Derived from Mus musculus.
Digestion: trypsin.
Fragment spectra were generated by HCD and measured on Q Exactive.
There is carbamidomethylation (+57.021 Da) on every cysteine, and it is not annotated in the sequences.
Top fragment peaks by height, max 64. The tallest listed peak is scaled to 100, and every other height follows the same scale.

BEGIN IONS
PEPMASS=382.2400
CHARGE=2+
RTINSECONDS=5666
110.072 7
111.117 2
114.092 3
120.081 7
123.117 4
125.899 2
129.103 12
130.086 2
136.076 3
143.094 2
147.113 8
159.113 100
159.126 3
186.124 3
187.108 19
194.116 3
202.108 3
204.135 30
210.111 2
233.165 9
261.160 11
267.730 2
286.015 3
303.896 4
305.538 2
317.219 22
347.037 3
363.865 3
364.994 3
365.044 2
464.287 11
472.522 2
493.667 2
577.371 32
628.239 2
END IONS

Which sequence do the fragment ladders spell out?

In neutral form, the 2+ precursor at m/z 382.2400 has a mass of 762.465 Da.

y fragments, read from the C-terminus, starting with one water and one proton (19.018):
y1 147.113: +128.095 = K
y2 204.135: +57.022 = G
y3 317.219: +113.084 = L/I
y4 464.287: +147.068 = F
y5 577.371: +113.084 = L/I
Last y ion to MH+: 186.10 = tentatively S + V, order unknown

That gives {186.10}LFLGK; these steps do not settle the rest. L is written for L/I.

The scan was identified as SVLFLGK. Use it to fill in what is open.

The gap of 186.10 is SV, calculated 186.100.
Its calculated mass is 762.464 Da, and the precursor gives 762.465.

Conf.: 98%
Peak identities: 120.081 (immonium F), 129.103 (y1-H2O), 130.086 (y1-NH3), 147.113 (y1), 159.113 (a2), 186.124 (y2-H2O), 187.108 (b2), 204.135 (y2), 233.165 (internal LF-CO), 261.160 (internal LF), 317.219 (y3), 464.287 (y4), 577.371 (y5)